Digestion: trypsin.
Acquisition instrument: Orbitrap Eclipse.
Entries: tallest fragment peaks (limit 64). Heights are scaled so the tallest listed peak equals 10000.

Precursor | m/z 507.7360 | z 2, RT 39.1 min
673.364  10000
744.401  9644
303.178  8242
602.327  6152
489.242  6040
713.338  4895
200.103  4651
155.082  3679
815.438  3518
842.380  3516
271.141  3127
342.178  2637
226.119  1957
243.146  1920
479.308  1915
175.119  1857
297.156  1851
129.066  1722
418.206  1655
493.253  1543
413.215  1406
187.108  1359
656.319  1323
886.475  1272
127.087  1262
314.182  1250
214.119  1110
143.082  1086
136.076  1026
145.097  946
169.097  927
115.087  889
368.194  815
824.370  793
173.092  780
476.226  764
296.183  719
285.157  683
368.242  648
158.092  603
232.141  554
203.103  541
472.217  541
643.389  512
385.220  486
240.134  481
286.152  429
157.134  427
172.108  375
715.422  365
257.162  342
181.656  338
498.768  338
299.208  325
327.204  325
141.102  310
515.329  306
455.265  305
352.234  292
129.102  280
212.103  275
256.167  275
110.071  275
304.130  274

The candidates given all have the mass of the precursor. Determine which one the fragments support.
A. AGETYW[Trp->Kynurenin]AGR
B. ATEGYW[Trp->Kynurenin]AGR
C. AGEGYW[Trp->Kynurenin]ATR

Answer: B
Matched b and y fragment ions: 7 for A, 9 for B and 3 for C.

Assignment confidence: strong, 90%
What each peak is:
* 136.076 = imm(Y)
* 145.097 = a2
* 155.082 = b2-H2O
* 158.092 = y1-NH3
* 173.092 = b2
* 175.119 = y1
* 232.141 = y2
* 286.152 = y3-NH3
* 303.178 = y3
* 472.217 = y8++
* 476.226 = y4-NH3
* 493.253 = y4
* 656.319 = y5
* 713.338 = y6
* 824.370 = y7-H2O
* 842.380 = y7